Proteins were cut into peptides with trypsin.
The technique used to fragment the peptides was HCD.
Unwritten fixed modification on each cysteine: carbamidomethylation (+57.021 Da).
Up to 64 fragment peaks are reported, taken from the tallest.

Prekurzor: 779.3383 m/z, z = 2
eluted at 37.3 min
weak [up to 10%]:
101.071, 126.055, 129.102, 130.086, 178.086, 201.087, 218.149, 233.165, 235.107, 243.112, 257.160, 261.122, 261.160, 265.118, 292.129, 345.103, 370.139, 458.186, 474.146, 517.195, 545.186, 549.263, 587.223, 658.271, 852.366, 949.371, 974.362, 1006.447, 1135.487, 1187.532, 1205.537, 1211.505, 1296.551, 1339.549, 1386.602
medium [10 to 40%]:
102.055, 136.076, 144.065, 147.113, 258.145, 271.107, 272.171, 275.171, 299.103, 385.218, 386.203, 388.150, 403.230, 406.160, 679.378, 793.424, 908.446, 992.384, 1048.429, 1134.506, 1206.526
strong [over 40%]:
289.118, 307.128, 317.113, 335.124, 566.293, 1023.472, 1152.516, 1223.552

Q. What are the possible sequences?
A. (+42.01)-EYAEDDNIYQQK
Certainty: secure
Lower-ranked matches: -

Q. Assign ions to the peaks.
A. 147.113 y1 | 275.171 y2 | 403.230 y3 | 566.293 y4 | 679.378 y5 | 793.424 y6 | 908.446 y7 | 1023.472 y8 | 1152.516 y9 | 1223.552 y10 | 335.124 b2 | 406.160 b3 | 992.384 b8 | 129.102 y1-18 | 130.086 y1-17 | 257.160 y2-18 | 258.145 y2-17 | 385.218 y3-18 | 386.203 y3-17 | 549.263 y4-17 | 1006.447 y8-17 | 1134.506 y9-18 | 1135.487 y9-17 | 1205.537 y10-18 | 1206.526 y10-17 | 317.113 b2-18 | 388.150 b3-18 | 517.195 b4-18 | 144.065 a1 | 307.128 a2 | 201.087 int AE | 235.107 int YA | 292.129 int YQ | 345.103 int DDN | 458.186 int DDNI | 474.146 int EDDN | 101.071 Q immonium | 102.055 E immonium | 136.076 Y immonium

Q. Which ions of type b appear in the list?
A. b2, b3 and b8.

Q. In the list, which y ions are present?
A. y1, y2, y3, y4, y5, y6, y7, y8, y9 and y10.

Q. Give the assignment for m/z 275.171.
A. The annotation at m/z 275.171 is y2, which stands for the last 2 residues (QK), charge 1+.

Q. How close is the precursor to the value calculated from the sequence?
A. The calculated value is m/z 779.3388, and the resulting error is -0.7 ppm.